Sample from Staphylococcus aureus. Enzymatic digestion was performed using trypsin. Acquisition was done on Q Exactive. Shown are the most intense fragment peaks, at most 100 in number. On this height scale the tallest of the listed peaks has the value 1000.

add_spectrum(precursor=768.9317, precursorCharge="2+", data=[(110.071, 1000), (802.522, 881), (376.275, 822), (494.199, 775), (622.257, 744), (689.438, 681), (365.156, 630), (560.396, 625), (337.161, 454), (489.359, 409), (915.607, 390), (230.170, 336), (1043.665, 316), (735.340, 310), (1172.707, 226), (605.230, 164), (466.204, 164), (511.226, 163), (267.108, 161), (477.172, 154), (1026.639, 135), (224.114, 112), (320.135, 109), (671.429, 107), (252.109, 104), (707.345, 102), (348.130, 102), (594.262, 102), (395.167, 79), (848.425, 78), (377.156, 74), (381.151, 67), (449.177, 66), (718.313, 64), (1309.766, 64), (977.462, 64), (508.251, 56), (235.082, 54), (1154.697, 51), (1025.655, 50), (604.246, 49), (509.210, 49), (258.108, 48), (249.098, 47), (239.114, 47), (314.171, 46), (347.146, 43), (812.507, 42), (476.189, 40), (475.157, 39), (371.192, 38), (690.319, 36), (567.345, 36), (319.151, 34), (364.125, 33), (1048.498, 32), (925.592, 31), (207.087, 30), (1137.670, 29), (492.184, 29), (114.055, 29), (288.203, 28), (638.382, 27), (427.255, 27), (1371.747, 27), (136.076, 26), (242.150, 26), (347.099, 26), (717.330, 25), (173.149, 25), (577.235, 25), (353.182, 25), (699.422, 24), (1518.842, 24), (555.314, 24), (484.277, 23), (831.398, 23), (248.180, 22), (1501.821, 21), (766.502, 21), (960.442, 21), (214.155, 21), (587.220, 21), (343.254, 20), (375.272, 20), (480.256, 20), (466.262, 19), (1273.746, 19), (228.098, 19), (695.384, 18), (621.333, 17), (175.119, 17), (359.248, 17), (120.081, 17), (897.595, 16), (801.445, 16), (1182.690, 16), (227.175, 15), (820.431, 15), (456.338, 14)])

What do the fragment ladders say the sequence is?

Since the precursor at m/z 768.9317 has charge 2+, its neutral mass is 1535.849 Da.

The y-ion series, read from the C-terminus, with a start of 19.018 (water plus a proton):
y1 376.275: +357.257 = K(+229.16)
y2 489.359: +113.084 = L/I
y3 560.396: +71.037 = A
y4 689.438: +129.042 = E
y5 802.522: +113.084 = L/I
y6 915.607: +113.085 = L/I
y7 1043.665: +128.058 = Q
y8 1172.707: +129.042 = E
y9 1309.766: +137.059 = H
From the final y ion to the whole peptide (MH+): 227.09 = a stretch that the mass alone does not identify

b-ion series, N-terminus onward, starting at 1.007 (a proton):
b1 114.055: +113.048 = A with the terminal +42.01
b2 228.098: +114.043 = N
b3 365.156: +137.058 = H
b4 494.199: +129.043 = E
b5 622.257: +128.058 = Q
b6 735.340: +113.083 = L/I
b7 848.425: +113.085 = L/I
b8 977.462: +129.037 = E
b9 1048.498: +71.036 = A
MH+ minus water minus the last b ion: 470.35 = possibly K(+229.16) + L/I

The peptide (ac)-ANHEQIIEAIK(tmt) is the match, with a theoretical mass of 1535.851 Da. The ladders do not distinguish L from I.

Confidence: very high, 99%
Ion assignments:
ion	m/z
imm. H	110.071
b1	114.055
internal QI-CO	214.155
internal NH-CO	224.114
internal II	227.175
b2	228.098
intact tag	230.170
internal HE-CO	239.114
internal QI	242.150
internal HE-H2O	249.098
internal NH	252.109
internal EQ	258.108
internal HE	267.108
internal IEA	314.171
a3	337.161
b3-H2O	347.146
b3-NH3	348.130
internal EQI-H2O	353.182
y1-NH3	359.248
b3	365.156
internal EQI	371.192
y1	376.275
internal HEQ-H2O	377.156
internal NHE	381.151
internal HEQ	395.167
internal IIEA	427.255
a4	466.204
b4-H2O	476.189
b4-NH3	477.172
internal EQII	484.277
y2	489.359
b4	494.199
internal HEQI	508.251
internal NHEQ	509.210
y3	560.396
a5	594.262
b5-H2O	604.246
b5-NH3	605.230
b5	622.257
y4-H2O	671.429
y4	689.438
a6	707.345
b6-H2O	717.330
b6-NH3	718.313
b6	735.340
y5	802.522
a7	820.431
b7-NH3	831.398
b7	848.425
y6-H2O	897.595
y6	915.607
b8-NH3	960.442
b8	977.462
y7-H2O	1025.655
y7-NH3	1026.639
y7	1043.665
b9	1048.498
y8-H2O	1154.697
y8	1172.707
y9	1309.766